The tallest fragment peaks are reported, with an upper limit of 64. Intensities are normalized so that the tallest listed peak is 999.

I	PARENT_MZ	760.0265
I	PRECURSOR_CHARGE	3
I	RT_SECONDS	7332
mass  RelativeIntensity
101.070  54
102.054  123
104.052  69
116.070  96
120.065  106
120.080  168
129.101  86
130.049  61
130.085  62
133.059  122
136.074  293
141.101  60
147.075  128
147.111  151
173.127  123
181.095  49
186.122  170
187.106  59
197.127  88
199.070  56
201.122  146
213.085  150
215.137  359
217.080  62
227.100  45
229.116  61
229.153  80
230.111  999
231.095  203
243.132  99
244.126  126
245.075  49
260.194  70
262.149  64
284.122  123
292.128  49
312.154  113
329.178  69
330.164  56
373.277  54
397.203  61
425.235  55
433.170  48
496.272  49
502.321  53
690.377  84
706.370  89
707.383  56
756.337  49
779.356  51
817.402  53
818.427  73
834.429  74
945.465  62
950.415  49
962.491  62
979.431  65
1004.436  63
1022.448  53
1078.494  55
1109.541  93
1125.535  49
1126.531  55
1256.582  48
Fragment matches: y1 = 147.111, y2 = 260.194, y3 = 373.277, y4 = 502.321, y6 = 706.370, y7 = 834.429, y8 = 962.491, y9 = 1125.535, y10 = 1256.582, b2 = 243.132, b3 = 330.164, b9 = 1022.448, y1-18 = 129.101, y1-17 = 130.085, y7-17 = 817.402, y8-17 = 945.465, b3-18 = 312.154, b4-18 = 425.235, b7-18 = 756.337, b9-18 = 1004.436, a1 = 102.054, a2 = 215.137, imm(Q) = 101.070, imm(M) = 104.052, imm(F) = 120.080, imm(Y) = 136.074, y9+i = 1126.531
Hits: {"EISLEDSFTMYQQGM(ox)ELLK": 0.99}
Modifications: oxidation on M15
Chemical formula: C99H156N22O35S2
Species: Blautia producta
Stretches of unproven order: E1-I2, L4-T9, G14-M15

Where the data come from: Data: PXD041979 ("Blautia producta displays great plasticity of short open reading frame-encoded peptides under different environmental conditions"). Sampled organism(s): Blautia producta ATCC 27340 = DSM 2950. Conditions of this sample: strain: DSM 2950; genome: CP039126; material: cells; time: exponential phase; medium: YCFA; extract: low-molecular-weight fraction, basic depletion (ACN/TEAB). Digest: trypsin. Acquired with HCD fragmentation.